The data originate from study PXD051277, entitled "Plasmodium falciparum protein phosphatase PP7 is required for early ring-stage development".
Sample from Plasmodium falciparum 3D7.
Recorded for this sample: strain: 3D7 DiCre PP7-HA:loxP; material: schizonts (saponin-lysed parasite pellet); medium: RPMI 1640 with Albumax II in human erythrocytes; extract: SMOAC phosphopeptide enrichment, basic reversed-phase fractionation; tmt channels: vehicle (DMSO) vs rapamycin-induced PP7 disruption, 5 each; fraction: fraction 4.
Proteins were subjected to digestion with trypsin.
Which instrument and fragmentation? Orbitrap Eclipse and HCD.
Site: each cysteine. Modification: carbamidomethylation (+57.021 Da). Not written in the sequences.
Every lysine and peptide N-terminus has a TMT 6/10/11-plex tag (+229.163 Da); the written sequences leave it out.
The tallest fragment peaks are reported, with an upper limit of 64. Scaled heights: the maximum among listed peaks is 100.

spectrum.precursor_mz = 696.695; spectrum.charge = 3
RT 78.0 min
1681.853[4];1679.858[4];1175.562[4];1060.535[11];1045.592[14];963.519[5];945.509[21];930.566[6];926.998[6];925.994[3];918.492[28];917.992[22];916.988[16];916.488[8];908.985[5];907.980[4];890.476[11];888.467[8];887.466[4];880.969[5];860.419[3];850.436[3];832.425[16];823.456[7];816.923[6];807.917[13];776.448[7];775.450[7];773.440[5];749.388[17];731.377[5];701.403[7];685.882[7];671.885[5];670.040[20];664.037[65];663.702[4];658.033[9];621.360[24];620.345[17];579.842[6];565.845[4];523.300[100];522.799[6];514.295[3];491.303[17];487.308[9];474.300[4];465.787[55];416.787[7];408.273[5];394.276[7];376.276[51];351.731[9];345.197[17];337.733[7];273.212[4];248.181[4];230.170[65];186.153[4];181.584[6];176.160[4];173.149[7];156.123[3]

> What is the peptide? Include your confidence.
DKLDDLT(ph)EEDK 99%

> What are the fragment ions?
230.170 -> cleaved tag, 345.197 -> b1, 351.731 -> b2++, 376.276 -> y1, 408.273 -> b3++, 465.787 -> b4++, 491.303 -> y2, 514.295 -> b5-H2O++, 523.300 -> b5++, 579.842 -> b6++, 620.345 -> y3, 621.360 -> b7-H3PO4++, 664.037 -> precursor-H3PO4+++, 685.882 -> b8-H3PO4++, 701.403 -> int KLDD, 731.377 -> y4-H2O, 749.388 -> y4, 807.917 -> b10-H3PO4++, 823.456 -> y10-H3PO4++, 832.425 -> y5-H3PO4, 930.566 -> b4, 945.509 -> y6-H3PO4, 1045.592 -> b5, 1060.535 -> y7-H3PO4, 1175.562 -> y8-H3PO4

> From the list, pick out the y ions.
y1, y2, y3 and y4.

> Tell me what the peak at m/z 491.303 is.
mz=491.303; ion=y2; description=the last 2 residues (DK), charge 1+

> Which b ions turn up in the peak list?
b1, b2, b3, b4, b5 and b6.